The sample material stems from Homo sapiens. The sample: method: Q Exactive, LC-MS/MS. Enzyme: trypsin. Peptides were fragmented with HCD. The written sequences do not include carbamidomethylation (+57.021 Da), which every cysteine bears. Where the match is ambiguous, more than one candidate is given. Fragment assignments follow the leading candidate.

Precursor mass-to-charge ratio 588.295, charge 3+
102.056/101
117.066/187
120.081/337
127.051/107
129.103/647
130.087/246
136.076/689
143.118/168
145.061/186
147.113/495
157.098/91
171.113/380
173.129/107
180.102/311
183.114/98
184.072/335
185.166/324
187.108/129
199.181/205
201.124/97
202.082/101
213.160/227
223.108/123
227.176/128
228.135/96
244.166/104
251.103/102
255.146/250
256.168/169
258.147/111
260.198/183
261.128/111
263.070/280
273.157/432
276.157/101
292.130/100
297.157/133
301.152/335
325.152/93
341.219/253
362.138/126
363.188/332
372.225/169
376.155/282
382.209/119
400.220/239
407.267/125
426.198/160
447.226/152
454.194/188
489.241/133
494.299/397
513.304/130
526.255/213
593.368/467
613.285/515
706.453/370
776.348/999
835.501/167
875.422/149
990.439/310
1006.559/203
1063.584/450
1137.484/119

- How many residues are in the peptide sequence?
  Number of residues: 16.

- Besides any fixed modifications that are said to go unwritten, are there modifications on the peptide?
  Yes, the peptide has oxidation on M8.

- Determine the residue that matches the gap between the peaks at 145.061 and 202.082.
  It works out to 57.021, which fits glycine (G) (residue mass 57.021).

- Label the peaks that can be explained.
  147.11 y1 +K
276.16 y2 +E
363.19 y3 +S
526.26 y4 +Y
613.29 y5 +S
776.35 y6 +Y
875.42 y7 +V
990.44 y8 +D
1137.48 y9 +M(ox)
145.06 b2 +GS
202.08 b3 +G
301.15 b4 +V
400.22 b5 +V
513.30 b6 +I
129.10 y1-H2O
130.09 y1-NH3
258.15 y2-H2O
127.05 b2-H2O
184.07 b3-H2O
382.21 b5-H2O
117.07 a2
273.16 a4
372.23 a5
256.17 internal GVV
362.14 internal M(ox)DV
376.16 internal IM(ox)D
489.24 internal IIM(ox)D
102.06 immonium E
136.08 immonium Y

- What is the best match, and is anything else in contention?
  GSGVVIIM(ox)DVYSYSEK
Match probability: 0.99
Other candidates: n/a

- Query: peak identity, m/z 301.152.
  At m/z 301.152 the ion is b4, which denotes the first 4 residues (GSGV), charge 1+.